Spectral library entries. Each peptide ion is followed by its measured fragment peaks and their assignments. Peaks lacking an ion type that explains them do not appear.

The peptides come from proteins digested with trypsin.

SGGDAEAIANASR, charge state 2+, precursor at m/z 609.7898
* 145.061 | 25 <b2>
* 158.093 | 5 <y1-NH3>
* 159.077 | 16 <AS internal>
* 175.119 | 24 <y1>
* 184.071 | 5 <b3-H2O>
* 187.072 | 5 <DA internal>
* 201.087 | 14 <AE internal>
* 202.082 | 20 <b3>
* 230.077 | 15 <GGD internal>
* 244.093 | 7 <GDA internal>
* 245.125 | 7 <y2-NH3>
* 262.151 | 9 <y2>
* 272.125 | 8 <AEA internal>
* 299.099 | 12 <b4-H2O>
* 301.115 | 6 <GGDA internal>
* 317.110 | 33 <b4>
* 333.190 | 7 <y3>
* 370.135 | 14 <b5-H2O>
* 388.147 | 11 <b5>
* 430.203 | 6 <y4-NH3>
* 447.230 | 18 <y4>
* 499.178 | 10 <b6-H2O>
* 518.268 | 69 <y5>
* 570.214 | 7 <b7-H2O>
* 588.228 | 6 <b7>
* 631.352 | 58 <y6>
* 702.390 | 100 <y7>
* 813.425 | 5 <y8-H2O>
* 831.432 | 57 <y8>
* 902.468 | 28 <y9>
* 1017.499 | 9 <y10>
How sure: 0.99